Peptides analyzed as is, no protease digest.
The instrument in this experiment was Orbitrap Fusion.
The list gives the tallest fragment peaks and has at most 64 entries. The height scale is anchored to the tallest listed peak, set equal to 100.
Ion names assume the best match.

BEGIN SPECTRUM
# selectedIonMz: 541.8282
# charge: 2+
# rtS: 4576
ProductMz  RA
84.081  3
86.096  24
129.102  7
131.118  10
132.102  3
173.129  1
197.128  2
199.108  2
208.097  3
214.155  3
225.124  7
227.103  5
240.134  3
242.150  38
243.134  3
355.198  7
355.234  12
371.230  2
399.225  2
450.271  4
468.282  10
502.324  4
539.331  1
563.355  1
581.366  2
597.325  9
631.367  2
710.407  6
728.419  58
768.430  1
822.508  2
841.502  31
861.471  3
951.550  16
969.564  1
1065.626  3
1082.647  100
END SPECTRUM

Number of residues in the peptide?
Length: 9 residues.

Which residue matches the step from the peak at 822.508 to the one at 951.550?
The peaks are 129.042 apart, matching glutamate (E) with residue mass 129.043.

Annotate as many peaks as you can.
132.102  y(1) +L
502.324  y(4) +KLE
631.367  y(5) +E
728.419  y(6) +P
841.502  y(7) +I
969.564  y(8) +Q
242.150  b(2) +LQ
355.234  b(3) +I
822.508  b(7)
951.550  b(8) +E
243.134  y(2)-H2O
710.407  y(6)-H2O
225.124  b(2)-NH3
214.155  a(2)
1082.647  p
199.108  internal-PE-CO
227.103  internal-PE
355.198  internal-PEK
371.230  internal-EKL
468.282  internal-IPEK
597.325  internal-PEKLE
84.081  imm. K-NH3
86.096  imm. L/I

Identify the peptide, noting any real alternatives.
  LQIPEKLEL, 0.99

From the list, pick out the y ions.
y1, y4, y5, y6, y7 and y8.

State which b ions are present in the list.
b2, b3, b7 and b8.